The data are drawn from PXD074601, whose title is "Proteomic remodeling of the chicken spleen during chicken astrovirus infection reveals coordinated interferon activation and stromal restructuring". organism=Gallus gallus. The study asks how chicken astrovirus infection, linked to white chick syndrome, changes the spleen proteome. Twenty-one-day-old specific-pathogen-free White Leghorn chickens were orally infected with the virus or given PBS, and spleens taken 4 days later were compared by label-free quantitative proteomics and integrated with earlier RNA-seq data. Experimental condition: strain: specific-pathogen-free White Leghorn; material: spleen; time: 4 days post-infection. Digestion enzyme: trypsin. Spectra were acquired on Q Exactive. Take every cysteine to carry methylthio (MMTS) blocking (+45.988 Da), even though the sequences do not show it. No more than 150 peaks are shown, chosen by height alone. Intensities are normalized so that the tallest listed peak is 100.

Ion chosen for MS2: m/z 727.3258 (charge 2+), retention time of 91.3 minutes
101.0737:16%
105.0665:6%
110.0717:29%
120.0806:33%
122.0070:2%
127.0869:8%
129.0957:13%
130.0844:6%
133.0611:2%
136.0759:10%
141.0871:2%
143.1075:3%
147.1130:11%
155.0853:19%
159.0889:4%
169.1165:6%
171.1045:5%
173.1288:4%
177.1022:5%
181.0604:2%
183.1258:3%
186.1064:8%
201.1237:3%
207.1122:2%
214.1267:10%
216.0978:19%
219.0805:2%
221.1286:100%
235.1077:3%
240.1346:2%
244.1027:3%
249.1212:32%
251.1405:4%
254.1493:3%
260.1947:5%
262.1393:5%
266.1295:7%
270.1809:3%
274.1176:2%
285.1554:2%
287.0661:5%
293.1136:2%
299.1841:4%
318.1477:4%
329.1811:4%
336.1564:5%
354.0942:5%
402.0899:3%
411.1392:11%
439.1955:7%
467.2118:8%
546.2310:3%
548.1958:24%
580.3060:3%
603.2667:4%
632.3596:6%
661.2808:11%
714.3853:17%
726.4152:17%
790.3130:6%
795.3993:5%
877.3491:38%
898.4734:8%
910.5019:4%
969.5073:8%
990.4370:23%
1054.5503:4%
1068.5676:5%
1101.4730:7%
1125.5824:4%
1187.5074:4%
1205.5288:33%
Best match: TFSQLSELHCDK (near certain)
Modified residues: only the fixed ones
Calculated monoisotopic mass: 1452.6377 Da
Error: -0.5 ppm
Matched intensity: 61%
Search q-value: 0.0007
Precursor neutral mass: 1452.637 Da
Residues whose order the peaks leave open: T1-F2
Identified fragments: 110.0717 imm H, 120.0806 imm F, 130.0844 y1-NH3, 147.1130 y1, 173.1288 int. LS-CO, 201.1237 int. LS, 207.1122 int. FS-CO, 216.0978 int. SQ, 221.1286 a2, 235.1077 int. FS, 249.1212 b2, 262.1393 y2, 318.1477 b3-H2O, 329.1811 int. SQL, 336.1564 b3, 402.0899 int. HCD, 411.1392 y3, 548.1958 y4, 603.2667 y10^2, 661.2808 y5, 790.3130 y6, 877.3491 y7, 990.4370 y8, 1101.4730 y9-NH3, 1187.5074 y10-H2O, 1205.5288 y10